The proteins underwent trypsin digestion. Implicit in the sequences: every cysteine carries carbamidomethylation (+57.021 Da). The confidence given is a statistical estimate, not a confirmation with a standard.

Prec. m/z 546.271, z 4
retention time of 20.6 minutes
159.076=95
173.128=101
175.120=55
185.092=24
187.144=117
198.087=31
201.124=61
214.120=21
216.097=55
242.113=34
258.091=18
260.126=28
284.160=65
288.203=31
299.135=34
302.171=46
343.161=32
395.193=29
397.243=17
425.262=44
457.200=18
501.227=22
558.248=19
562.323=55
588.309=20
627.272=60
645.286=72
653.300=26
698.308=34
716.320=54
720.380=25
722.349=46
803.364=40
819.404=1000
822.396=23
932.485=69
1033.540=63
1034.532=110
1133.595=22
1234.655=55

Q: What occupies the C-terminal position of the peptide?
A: It is arginine (R).

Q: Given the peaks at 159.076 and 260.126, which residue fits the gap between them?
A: Subtraction gives 101.050, which matches the residue mass of threonine (T) (101.048).

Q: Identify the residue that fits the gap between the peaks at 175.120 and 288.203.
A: With a residue mass of 113.084, leucine or isoleucine (L/I) matches the gap of 113.083.

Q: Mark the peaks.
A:
175.120 y1
288.203 y2
425.262 y3
562.323 y4
722.349 y5
819.404 y6
932.485 y7
1033.540 y8
159.076 b2
260.126 b3
242.113 b3-H2O
343.161 b4-H2O
501.227 b6-H2O
558.248 b7-H2O
645.286 b8-H2O
716.320 b9-H2O
803.364 b10-H2O
173.128 internal TV-CO
198.087 internal SQ-H2O
201.124 internal TV
216.097 internal SQ
258.091 internal PC
284.160 internal TVT-H2O
302.171 internal TVT

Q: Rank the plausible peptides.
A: TGTTGTGSASQTVTIPCHHIR [99%]